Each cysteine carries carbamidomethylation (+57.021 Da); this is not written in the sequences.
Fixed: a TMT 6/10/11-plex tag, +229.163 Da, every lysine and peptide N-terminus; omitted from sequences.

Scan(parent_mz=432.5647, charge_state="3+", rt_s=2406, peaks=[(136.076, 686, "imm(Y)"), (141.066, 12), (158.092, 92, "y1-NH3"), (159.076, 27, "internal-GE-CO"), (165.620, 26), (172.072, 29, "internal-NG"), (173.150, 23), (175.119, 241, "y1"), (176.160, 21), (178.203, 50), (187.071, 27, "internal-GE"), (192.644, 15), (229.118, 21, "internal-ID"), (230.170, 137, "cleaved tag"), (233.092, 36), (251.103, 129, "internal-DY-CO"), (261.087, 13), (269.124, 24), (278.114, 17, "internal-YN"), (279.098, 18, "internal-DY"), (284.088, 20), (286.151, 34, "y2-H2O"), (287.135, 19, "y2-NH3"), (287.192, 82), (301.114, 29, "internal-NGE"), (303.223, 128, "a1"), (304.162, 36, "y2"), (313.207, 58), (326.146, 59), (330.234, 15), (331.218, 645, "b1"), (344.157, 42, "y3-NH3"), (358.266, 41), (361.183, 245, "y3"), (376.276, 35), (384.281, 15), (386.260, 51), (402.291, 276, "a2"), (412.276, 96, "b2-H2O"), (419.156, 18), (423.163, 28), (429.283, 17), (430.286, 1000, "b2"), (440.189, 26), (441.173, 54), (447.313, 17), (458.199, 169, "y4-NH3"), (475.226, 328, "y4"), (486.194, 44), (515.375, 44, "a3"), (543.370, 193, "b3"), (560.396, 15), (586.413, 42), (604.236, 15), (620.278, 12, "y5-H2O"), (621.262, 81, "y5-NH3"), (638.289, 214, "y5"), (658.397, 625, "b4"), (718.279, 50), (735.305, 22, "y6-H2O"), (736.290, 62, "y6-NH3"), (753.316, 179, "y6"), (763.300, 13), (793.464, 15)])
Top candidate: TVIDYNGER, secure, 99%
Modified residues: only the fixed ones
Molecular formula: C53[13C]4H91N14[15N]O19
Monoisotopic mass: 1294.6720 Da
Error: +0.2 ppm
Share of listed intensity explained: 86%
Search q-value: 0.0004
From protein: Protein disulfide-isomerase (P4hb, P09103)
Residues: 455-463
Species: Mus musculus

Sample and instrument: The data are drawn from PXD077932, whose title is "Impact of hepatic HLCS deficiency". Taxonomy: Mus musculus. The sample: run type: fraction series; material: liver; genotype: Hlcs floxed; time: 24 h fasted; tmt mix: eGFP-injected control and iCre-injected Hlcs liver knockout; fraction: 19. The digestion used trypsin. The instrument in this experiment was Orbitrap Fusion Lumos; ions were fragmented by HCD.